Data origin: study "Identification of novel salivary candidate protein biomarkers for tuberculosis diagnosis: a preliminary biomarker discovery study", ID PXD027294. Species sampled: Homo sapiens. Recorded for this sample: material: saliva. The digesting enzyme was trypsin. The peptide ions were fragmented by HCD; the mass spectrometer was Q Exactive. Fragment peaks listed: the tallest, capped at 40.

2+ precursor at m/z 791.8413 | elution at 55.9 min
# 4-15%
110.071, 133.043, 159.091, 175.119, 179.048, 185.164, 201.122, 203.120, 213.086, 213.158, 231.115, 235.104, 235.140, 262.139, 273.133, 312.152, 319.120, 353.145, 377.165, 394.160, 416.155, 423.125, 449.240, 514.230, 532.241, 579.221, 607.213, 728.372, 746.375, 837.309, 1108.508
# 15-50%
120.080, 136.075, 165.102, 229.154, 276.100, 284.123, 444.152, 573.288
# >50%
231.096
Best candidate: MVETALTPDAC(cam)YPD
ID confidence: probable, 90%
Lower-ranked matches: none
Elemental formula: C67H103N15O25S2
Precursor mass error: -0.7 ppm
Bonds covered: 5 of 13
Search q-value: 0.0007
From protein: Immunoglobulin J chain (JCHAIN, P01591)
Position in protein: 146-159
Observed mass: 1581.668 Da
Residues the ladder does not order: M1-V2, E3-A5, L6-T7, P8-C11, P13-D14
Fragment matches:
- y2, 231.10
- y3, 394.16
- y7, 837.31
- b2, 231.12
- b5, 532.24
- b7, 746.38
- y2-18, 213.09
- y5-18, 607.21
- b5-18, 514.23
- a2, 203.12
- int PDA, 284.12
- int PDAC(cam), 444.15
- immonium C(cam), 133.04
- immonium Y, 136.08